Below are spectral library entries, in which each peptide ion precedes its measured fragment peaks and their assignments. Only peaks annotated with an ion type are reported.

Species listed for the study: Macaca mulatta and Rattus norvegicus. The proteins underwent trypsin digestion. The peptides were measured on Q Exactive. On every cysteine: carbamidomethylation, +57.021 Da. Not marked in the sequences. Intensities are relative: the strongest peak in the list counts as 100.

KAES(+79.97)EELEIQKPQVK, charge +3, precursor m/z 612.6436
> 129.102: 100 (y(1)-H2O)
> 130.086: 27 (y(1)-NH3)
> 147.112: 34 (y(1))
> 471.290: 76 (y(4))
> 599.386: 27 (y(5))
> 656.286: 19 (b(6)-H3PO4)
> 727.444: 27 (y(6))
> 754.262: 18 (b(6))
> 769.367: 20 (b(7)-H3PO4)
> 840.522: 24 (y(7))
> 898.409: 30 (b(8)-H3PO4)
Estimated probability: 0.99

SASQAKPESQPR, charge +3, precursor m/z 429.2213
> 101.071: 5 (Q immonium)
> 102.055: 10 (E immonium)
> 131.081: 69 (a(2))
> 159.076: 25 (b(2))
> 175.119: 5 (y(1))
> 200.139: 19 (int(AK))
> 216.097: 23 (int(SQ))
> 227.102: 4 (int(PE))
> 255.143: 7 (y(2)-NH3)
> 272.170: 9 (y(2))
> 287.134: 9 (int(ASQ))
> 357.181: 12 (y(6)++)
> 456.747: 4 (y(8)++)
> 487.259: 12 (y(4))
> 511.768: 4 (y(9)-H2O++)
> 512.265: 13 (y(9)-NH3++)
> 564.291: 17 (y(10)++)
> 616.306: 5 (y(5))
> 713.355: 100 (y(6))
> 841.451: 8 (y(7))
> 912.487: 12 (y(8))
Estimated probability: 0.99

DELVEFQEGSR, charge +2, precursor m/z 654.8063
> 101.071: 4 (Q immonium)
> 102.055: 3 (E immonium)
> 120.081: 9 (F immonium)
> 175.119: 17 (y(1))
> 201.122: 3 (int(VE-CO))
> 217.081: 30 (a(2))
> 229.117: 10 (int(VE))
> 245.076: 100 (b(2))
> 319.172: 12 (y(3))
> 358.160: 44 (b(3))
> 448.213: 5 (y(4))
> 576.271: 10 (y(5))
> 723.342: 41 (y(6))
> 834.366: 3 (y(7)-H2O)
> 852.382: 73 (y(7))
> 951.451: 40 (y(8))
Estimated probability: 0.99

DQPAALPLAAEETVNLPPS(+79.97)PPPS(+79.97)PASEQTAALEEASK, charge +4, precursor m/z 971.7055
> 305.179: 19 (y(3))
> 353.215: 50 (int(PAAL))
> 362.108: 51 (int(PPS(+79.97)))
> 412.178: 17 (b(4))
> 434.219: 25 (y(4))
> 482.259: 18 (int(PLAAE))
> 483.213: 40 (b(5))
> 563.262: 30 (y(5))
> 596.298: 51 (b(6))
> 611.298: 21 (int(PLAAEE))
> 676.345: 32 (y(6))
> 747.382: 43 (y(7))
> 818.418: 36 (y(8))
> 896.435: 39 (y(18)-H3PO4++)
> 919.467: 35 (y(9))
> 945.420: 35 (y(18)++)
> 979.939: 19 (y(19)-H3PO4++)
> 1047.531: 24 (y(10))
> 1076.985: 100 (y(21)-H3PO4++)
> 1125.971: 21 (y(21)++)
> 1176.565: 17 (y(11))
> 1263.597: 30 (y(12))
> 1431.684: 39 (y(14))
> 1597.759: 24 (y(16)-H3PO4)
> 1791.859: 26 (y(18)-H3PO4)
Estimated probability: 0.99